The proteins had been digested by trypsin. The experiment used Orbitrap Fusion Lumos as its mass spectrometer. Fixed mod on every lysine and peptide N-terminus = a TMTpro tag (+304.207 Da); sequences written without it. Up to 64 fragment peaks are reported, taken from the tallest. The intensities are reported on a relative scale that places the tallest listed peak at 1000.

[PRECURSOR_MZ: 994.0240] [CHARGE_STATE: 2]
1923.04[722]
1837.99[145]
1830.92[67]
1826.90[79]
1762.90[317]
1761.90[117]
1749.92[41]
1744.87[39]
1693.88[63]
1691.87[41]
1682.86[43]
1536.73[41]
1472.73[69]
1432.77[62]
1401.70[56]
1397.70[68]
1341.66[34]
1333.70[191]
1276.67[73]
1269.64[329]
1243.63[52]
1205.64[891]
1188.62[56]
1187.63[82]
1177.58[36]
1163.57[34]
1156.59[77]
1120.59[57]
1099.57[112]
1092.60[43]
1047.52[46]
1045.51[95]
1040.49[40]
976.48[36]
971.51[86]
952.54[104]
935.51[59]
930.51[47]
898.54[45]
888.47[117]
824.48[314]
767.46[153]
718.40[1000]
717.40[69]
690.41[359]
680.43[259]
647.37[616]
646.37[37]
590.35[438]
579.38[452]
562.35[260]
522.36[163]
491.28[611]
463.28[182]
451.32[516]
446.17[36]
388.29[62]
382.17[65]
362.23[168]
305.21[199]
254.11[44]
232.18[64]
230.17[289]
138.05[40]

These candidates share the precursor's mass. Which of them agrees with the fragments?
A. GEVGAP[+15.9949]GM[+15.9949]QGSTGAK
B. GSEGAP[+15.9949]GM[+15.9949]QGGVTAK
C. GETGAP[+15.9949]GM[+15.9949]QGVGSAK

A, GEVGAP[+15.9949]GM[+15.9949]QGSTGAK. For the b and y ions, the match counts are 19 for A, 4 for B and 5 for C.

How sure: 90%
Matched peaks:
718.40: b5
1205.64: y10-CH4SO
647.37: b4
491.28: b2
451.32: y1
579.38: y3
590.35: b3
690.41: a5
1269.64: y10
824.48: y6
562.35: a3
680.43: y4
305.21: intact tag
1333.70: y12-CH4SO
463.28: a2
362.23: b1
522.36: y2
767.46: y5
888.47: b7
1099.57: y8
952.54: y7
971.51: b8-CH4SO
1156.59: y9
1276.67: y11-CH4SO
1472.73: b14-CH4SO
1397.70: y12
1432.77: y13-CH4SO
935.51: y7-NH3
1401.70: b13-CH4SO
1243.63: b11-CH4SO
1092.60: y9-CH4SO
1536.73: b14
446.17: internal P[+15.9949]GM[+15.9949]Q
1163.57: b9